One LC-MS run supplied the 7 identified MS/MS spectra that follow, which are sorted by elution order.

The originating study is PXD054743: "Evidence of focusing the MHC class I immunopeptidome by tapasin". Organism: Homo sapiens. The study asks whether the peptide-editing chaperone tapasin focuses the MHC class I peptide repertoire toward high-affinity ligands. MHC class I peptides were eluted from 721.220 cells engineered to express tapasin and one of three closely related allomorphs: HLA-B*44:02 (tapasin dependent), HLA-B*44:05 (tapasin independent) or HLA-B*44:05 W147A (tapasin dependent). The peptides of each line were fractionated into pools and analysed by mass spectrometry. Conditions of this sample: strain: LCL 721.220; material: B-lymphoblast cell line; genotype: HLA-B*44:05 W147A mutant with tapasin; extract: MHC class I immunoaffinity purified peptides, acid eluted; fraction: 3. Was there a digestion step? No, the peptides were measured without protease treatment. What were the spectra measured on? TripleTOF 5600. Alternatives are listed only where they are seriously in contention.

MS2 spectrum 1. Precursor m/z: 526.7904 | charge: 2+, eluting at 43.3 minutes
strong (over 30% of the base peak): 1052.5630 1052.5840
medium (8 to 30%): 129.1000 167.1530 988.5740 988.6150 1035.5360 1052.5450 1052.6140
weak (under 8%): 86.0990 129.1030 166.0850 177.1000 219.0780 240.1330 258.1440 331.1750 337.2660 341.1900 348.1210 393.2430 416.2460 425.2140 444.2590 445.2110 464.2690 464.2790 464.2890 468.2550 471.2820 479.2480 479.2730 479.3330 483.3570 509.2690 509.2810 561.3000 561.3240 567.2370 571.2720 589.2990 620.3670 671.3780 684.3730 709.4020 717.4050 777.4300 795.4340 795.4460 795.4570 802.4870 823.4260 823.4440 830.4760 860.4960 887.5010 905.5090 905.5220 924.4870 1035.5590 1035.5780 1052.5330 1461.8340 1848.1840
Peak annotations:
166.0850,y1 +F
464.2890,y4 +KLG
795.4460,y7 +AM(ox)I
924.4870,y8 +E
258.1440,b2 +KE
589.2990,b5 +AM(ox)I
717.4050,b6 +K
830.4760,b7 +L
887.5010,b8 +G
444.2590,b8++
860.4960,y8-CH4SO
240.1330,b2-H2O
561.3000,a5
802.4870,a7
1052.5840,p
86.0990,immonium L/I
Possible sequences:
1. KEAM(ox)IKLGF	0.90
Molecular formula: C48H81N11O13S
Bond coverage: 6 of 8
Order taken from the database: A3-I5

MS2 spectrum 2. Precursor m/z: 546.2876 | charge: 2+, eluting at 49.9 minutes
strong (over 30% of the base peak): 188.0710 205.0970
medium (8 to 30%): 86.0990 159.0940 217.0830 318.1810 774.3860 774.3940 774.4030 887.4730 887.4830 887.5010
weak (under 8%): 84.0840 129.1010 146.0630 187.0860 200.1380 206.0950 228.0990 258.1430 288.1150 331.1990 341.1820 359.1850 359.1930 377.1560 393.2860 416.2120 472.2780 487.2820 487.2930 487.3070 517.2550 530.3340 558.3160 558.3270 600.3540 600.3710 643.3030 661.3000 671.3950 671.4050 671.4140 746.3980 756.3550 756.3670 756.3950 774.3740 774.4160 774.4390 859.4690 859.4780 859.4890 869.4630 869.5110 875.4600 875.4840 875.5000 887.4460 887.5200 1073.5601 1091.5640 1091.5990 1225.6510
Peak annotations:
205.0970,y1 +W
318.1810,y2 +L
875.5000,y8
217.0830,b2 +SE
288.1150,b3 +A
416.2120,b4 +K
517.2550,b5 +T
661.3000,b7 +SG
774.4030,b8 +L
887.4830,b9 +L
187.0860,y1-H2O
643.3030,b7-H2O
756.3950,b8-H2O
869.4630,b9-H2O
746.3980,a8
859.4890,a9
1091.5640,p
258.1430,internal SGL
359.1930,internal TSGL
86.0990,immonium L/I
159.0940,immonium W
Possible sequences:
1. SEAKTSGLLW	0.99
Molecular formula: C49H78N12O16
Bond coverage: 7 of 9
Order taken from the database: S1-E2, S6-G7

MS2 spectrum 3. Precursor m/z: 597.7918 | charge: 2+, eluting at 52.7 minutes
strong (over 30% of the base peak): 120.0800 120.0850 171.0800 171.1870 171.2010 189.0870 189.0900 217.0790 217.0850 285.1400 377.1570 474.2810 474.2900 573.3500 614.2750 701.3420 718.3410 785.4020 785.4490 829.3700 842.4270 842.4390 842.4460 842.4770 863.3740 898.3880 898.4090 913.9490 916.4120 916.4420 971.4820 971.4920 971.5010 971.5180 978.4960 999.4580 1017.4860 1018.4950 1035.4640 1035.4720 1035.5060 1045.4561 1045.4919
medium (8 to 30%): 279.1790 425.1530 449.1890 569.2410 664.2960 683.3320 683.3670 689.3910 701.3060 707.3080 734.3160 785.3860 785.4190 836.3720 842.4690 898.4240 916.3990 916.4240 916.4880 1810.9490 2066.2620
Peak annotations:
279.1790,y2 +FL
718.3410,y6
978.4960,y8 +IF
217.0790,b2 +SE
614.2750,b5 +IFH
701.3420,b6 +S
829.3700,b7 +Q
916.4120,b8 +S
683.3320,b6-H2O
898.4090,b8-H2O
1045.4561,b9-H2O
189.0870,a2
120.0800,immonium F
Possible sequences:
1. SEIFHSQSFL	0.99
Molecular formula: C55H79N13O17
Bond coverage: 6 of 9
Order taken from the database: S1-E2, I3-F4, F9-L10

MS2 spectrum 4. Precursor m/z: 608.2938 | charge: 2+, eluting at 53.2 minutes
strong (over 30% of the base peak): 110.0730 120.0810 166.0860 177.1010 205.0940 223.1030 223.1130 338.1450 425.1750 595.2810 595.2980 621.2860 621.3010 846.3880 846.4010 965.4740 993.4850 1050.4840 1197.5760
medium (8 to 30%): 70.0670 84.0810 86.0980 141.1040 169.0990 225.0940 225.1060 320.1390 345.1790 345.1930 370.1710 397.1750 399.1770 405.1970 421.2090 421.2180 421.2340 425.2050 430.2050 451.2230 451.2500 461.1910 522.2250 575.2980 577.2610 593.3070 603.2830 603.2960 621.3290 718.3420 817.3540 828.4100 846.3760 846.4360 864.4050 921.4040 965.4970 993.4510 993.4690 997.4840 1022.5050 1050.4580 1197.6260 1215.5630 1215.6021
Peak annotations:
166.0860,y1 +F
223.1030,y2 +G
370.1710,y3 +F
595.2810,y6 +PAG
338.1450,b3 +AEH
425.1750,b4 +S
522.2250,b5 +P
621.3010,b6 +V
718.3420,b7 +P
846.4010,b9 +AG
993.4850,b10 +F
1050.4840,b11 +G
205.0940,y2-H2O
997.4840,y10-H2O
320.1390,b3-H2O
603.2830,b6-H2O
828.4100,b9-H2O
397.1750,a4
965.4740,a10
1022.5050,a11
1215.5630,p
141.1040,internal PA-CO
169.0990,internal PA
225.0940,internal HS
421.2180,internal HSPV
430.2050,internal PAGFG
70.0670,immonium P
110.0730,immonium H
120.0810,immonium F
Possible sequences:
1. AEHSPVPAGFGF	0.99
Molecular formula: C57H78N14O16
Bond coverage: 8 of 11
Order taken from the database: A1-H3, A8-G9

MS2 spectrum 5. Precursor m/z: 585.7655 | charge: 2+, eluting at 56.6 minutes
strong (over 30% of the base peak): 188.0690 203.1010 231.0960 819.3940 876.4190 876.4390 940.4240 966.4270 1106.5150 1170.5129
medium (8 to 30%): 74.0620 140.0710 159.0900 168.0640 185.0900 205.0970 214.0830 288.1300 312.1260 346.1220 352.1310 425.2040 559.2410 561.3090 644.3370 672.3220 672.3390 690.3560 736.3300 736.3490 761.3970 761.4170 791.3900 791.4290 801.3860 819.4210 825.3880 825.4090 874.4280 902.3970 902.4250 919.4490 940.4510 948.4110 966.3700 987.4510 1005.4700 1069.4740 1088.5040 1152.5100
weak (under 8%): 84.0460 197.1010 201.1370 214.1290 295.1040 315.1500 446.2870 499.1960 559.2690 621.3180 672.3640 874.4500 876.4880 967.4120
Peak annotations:
205.0970,y1 +W
352.1310,y2 +M(ox)
499.1960,y3 +F
825.4090,y6 +GRL
940.4240,y7 +D
1069.4740,y8 +E
231.0960,b2 +TE
346.1220,b3 +D
559.2410,b5 +GR
672.3390,b6 +L
819.3940,b7 +F
966.4270,b8 +M(ox)
288.1300,y2-CH4SO
761.3970,y6-CH4SO
876.4390,y7-CH4SO
1005.4700,y8-CH4SO
801.3860,b7-H2O
902.4250,b8-CH4SO
948.4110,b8-H2O
74.0620,a1
203.1010,a2
644.3370,a6
791.3900,a7
1170.5129,p
214.1290,internal GR
295.1040,internal FM(ox)
84.0460,immonium E-H2O
159.0900,immonium W
Possible sequences:
1. TEDGRLFM(ox)W	0.99
Molecular formula: C52H75N13O16S
Bond coverage: 7 of 8
Order taken from the database: G4-R5

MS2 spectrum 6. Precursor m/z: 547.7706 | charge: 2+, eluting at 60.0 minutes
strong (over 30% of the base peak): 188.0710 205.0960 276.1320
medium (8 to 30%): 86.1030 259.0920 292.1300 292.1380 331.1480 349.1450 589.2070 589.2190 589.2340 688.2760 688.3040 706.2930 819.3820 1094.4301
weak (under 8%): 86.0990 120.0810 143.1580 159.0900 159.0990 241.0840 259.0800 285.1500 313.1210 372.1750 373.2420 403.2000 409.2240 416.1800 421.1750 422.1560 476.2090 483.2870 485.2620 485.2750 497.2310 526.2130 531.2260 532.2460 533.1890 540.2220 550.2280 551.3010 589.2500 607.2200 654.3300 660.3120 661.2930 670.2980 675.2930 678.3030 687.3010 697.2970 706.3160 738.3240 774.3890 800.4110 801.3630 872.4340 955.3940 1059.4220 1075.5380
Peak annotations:
205.0960,y1 +W
276.1320,y2 +A
259.0920,b2 +EE
422.1560,b3 +Y
550.2280,b4 +Q
607.2200,b5 +G
706.2930,b6 +V
819.3820,b7 +I
241.0840,b2-H2O
533.1890,b4-NH3
589.2190,b5-H2O
688.3040,b6-H2O
801.3630,b7-H2O
872.4340,b8-H2O
678.3030,a6
285.1500,internal QGV
349.1450,internal YQG
421.1750,internal EYQ
86.0990,immonium L/I
159.0900,immonium W
Possible sequences:
1. EEYQGVIAW	0.90
Molecular formula: C51H71N11O16
Bond coverage: 7 of 8
Order taken from the database: none

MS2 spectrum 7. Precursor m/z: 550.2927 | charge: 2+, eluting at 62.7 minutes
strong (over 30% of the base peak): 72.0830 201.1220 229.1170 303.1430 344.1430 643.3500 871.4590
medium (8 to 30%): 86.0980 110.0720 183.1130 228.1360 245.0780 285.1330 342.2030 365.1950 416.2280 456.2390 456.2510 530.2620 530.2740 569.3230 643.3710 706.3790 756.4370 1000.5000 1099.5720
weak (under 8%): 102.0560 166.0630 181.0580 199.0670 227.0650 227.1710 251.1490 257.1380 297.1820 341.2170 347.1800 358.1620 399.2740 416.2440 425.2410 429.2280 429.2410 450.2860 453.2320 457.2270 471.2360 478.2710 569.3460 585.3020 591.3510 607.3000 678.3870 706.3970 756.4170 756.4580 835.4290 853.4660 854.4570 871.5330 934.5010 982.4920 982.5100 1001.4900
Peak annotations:
303.1430,y2 +HF
416.2280,y3 +I
530.2740,y4 +N
643.3500,y5 +I
756.4370,y6 +L
871.4590,y7 +D
1000.5000,y8 +E
229.1170,b2 +VE
344.1430,b3 +D
457.2270,b4 +L
934.5010,b8
285.1330,y2-H2O
853.4660,y7-H2O
982.4920,y8-H2O
201.1220,a2
429.2280,a4
1099.5720,p
227.0650,internal ED-H2O
227.1710,internal LI
228.1360,internal IN
245.0780,internal ED
251.1490,internal IH
341.2170,internal LIN
342.2030,internal DLI
358.1620,internal EDL
365.1950,internal NIH
456.2390,internal DLIN
471.2360,internal EDLI
478.2710,internal INIH
72.0830,immonium V
86.0980,immonium L/I
102.0560,immonium E
110.0720,immonium H
854.4570,y7-H2O M+1
1001.4900,y8 M+1
Possible sequences:
1. VEDLINIHF	0.99
Molecular formula: C51H78N12O15
Bond coverage: 8 of 8
Order taken from the database: none